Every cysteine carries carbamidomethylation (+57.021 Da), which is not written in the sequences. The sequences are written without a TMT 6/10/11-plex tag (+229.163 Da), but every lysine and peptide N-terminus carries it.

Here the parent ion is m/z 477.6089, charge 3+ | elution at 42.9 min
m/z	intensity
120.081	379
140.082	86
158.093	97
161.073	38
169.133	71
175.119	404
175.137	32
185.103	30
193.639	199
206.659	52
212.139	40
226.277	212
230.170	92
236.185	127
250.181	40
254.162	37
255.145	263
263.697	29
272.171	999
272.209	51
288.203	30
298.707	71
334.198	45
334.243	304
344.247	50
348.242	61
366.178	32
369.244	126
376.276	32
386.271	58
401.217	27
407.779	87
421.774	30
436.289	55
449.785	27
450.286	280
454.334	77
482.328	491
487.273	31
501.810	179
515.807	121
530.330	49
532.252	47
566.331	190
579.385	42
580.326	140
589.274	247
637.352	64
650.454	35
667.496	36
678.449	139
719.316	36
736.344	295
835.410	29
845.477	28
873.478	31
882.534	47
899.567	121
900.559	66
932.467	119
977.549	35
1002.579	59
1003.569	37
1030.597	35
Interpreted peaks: 175.119 -> y1+ +R | 272.171 -> y2+ +P | 401.217 -> y3+ +E | 532.252 -> y4+ +M | 589.274 -> y5+ +G | 736.344 -> y6+ +F | 835.410 -> y7+ +V | 932.467 -> y8+ +P | 386.271 -> b1+ +R | 193.639 -> b1++ | 250.181 -> b2++ +L | 298.707 -> b3++ +P | 348.242 -> b4++ +V | 421.774 -> b5++ +F | 899.567 -> b6+ +G | 450.286 -> b6++ | 1030.597 -> b7+ +M | 515.807 -> b7++ | 580.326 -> b8++ +E | 158.093 -> y1-NH3+ | 254.162 -> y2-H2O+ | 255.145 -> y2-NH3+ | 719.316 -> y6-NH3+ | 482.328 -> b2-NH3+ | 579.385 -> b3-NH3+ | 678.449 -> b4-NH3+ | 882.534 -> b6-NH3+ | 120.081 -> imm(F) | 230.170 -> intact tag
Sequence: RLPVFGMEPR 0.99
Formula: C62[13C]4H108N17[15N]O15S
Monoisotopic mass: 1429.8067 Da
Matched intensity: 67%
Cleavages seen: 9 of 9
Protein match: CCN family member 1 (CCN1, O00622)
Protein positions: 209-218
Order not shown by the fragments: none

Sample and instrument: Derived from Homo sapiens. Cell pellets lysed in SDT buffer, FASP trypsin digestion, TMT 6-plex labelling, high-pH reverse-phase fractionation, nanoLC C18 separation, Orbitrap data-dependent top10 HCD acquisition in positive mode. Sample conditions: strain: SaOS-2; material: osteosarcoma cells; tmt mix: MST4 overexpression and empty vector control, three replicates each. Digestion of the proteins employed trypsin. Instrument: Orbitrap Fusion, HCD.